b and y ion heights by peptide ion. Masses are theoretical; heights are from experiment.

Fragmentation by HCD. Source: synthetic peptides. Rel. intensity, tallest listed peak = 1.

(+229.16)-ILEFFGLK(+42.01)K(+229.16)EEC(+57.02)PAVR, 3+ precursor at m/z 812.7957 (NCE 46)
175.1190	0.730 "y1"
274.1874	0.070 "y2"
343.2543	1.000 "b1"
345.2245	0.030 "y3"
442.2773	0.410 "y4"
456.3383	0.440 "b2"
585.3809	0.770 "b3"
602.3079	0.330 "y5"
694.3819	0.030 "y9^2+"
731.3505	0.150 "y6"
732.4493	0.280 "b4"
779.4346	0.030 "y11^2+"
788.9970	0.030 "b9^2+"
853.5183	0.030 "b10^2+"
860.3931	0.070 "y7"
879.5178	0.090 "b5"
936.5392	0.170 "b6"
1049.6233	0.060 "b7"
1217.6510	0.040 "y8"
1387.7565	0.040 "y9"
1557.8621	0.030 "y11"

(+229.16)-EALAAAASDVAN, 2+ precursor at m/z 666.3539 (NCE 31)
133.0608	0.259 "y1"
204.0979	0.389 "y2"
303.1663	0.037 "y3"
359.2128	0.037 "b1"
430.2499	0.056 "b2"
543.3340	0.167 "b3"
614.3711	0.407 "b4"
685.4082	1.000 "b5"
756.4453	0.889 "b6"
827.4824	0.278 "b7"
914.5145	0.093 "b8"
1029.5414	0.778 "b9"
1128.6099	0.111 "b10"

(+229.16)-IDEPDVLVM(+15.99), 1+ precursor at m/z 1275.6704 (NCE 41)
166.0532	0.030 "y1"
265.1216	0.010 "y2"
343.2543	0.210 "b1"
458.2812	1.000 "b2"
587.3238	0.400 "b3"
684.3766	0.040 "b4"
799.4035	0.960 "b5"
898.4719	0.140 "b6"
1011.5560	0.040 "b7"